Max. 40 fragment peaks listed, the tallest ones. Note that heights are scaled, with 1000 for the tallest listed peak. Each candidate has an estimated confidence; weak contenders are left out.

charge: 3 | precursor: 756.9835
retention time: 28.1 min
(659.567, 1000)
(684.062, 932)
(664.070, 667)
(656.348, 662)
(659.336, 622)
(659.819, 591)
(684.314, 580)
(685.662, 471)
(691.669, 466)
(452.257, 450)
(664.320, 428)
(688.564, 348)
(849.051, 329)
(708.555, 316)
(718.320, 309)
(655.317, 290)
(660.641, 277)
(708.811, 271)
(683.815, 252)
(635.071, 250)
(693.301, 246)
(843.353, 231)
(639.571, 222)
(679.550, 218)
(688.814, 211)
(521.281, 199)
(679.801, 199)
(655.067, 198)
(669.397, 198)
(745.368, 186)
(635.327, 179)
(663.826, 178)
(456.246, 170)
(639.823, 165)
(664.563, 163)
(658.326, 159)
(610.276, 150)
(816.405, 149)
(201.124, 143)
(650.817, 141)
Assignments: nothing assigned
Peptide: unassigned

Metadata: In terms of species, the sample is from Homo sapiens. The sample: strain: Jurkat (CD22BBz CAR clone) co-incubated with NALM6; material: cells; time: 15 min co-incubation; extract: phosphopeptides (TiO2 and Fe-NTA enrichment); fraction: high pH fraction 6. The protein sample was treated with trypsin for digestion. MS instrument: Q Exactive HF-X | fragmentation: HCD.